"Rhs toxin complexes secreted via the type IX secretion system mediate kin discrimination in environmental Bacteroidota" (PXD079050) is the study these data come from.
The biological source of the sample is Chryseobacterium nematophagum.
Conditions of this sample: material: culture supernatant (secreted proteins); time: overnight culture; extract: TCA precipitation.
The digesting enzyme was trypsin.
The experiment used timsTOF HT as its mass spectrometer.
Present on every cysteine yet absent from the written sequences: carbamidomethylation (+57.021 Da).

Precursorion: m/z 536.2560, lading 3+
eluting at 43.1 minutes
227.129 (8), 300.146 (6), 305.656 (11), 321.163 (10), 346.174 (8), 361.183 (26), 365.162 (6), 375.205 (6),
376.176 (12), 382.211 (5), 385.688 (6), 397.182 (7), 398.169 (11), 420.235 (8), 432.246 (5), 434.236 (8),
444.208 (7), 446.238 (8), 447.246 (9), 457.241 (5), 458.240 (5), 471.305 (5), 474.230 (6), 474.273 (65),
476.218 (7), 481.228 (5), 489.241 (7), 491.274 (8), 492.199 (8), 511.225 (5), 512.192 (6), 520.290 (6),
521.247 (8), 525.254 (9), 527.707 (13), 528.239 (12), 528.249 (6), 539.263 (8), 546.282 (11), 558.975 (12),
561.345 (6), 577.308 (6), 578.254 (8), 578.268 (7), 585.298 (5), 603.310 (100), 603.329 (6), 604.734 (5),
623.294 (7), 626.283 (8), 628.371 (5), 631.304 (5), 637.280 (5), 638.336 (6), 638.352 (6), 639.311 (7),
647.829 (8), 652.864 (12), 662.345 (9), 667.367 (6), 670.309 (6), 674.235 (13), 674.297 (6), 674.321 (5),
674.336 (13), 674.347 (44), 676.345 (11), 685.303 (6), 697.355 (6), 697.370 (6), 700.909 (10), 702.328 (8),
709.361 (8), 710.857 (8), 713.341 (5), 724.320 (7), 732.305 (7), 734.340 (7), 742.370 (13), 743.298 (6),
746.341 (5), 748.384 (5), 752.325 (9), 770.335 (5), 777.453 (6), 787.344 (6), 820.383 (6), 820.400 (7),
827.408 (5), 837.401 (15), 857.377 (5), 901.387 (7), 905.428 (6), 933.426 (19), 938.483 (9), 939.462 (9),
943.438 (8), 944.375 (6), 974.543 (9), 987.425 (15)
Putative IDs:
- MKDFFTYAEIGER (0.99)
Molecular formula: C73H107N17O22S
Mass error: -2.2 ppm
Cleavages seen: 6 of 12
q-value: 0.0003
Measured neutral mass: 1605.746 Da
Peak labels: 361.18: y3 | 385.69: b6^2 | 457.24: y4-17 | 474.27: y4 | 585.30: y5-18 | 603.31: y5 | 674.32: y11^2 | 674.35: y6 | 820.38: y7-17 | 837.40: y7 | 905.43: a7 | 933.43: b7 | 987.43: b8-17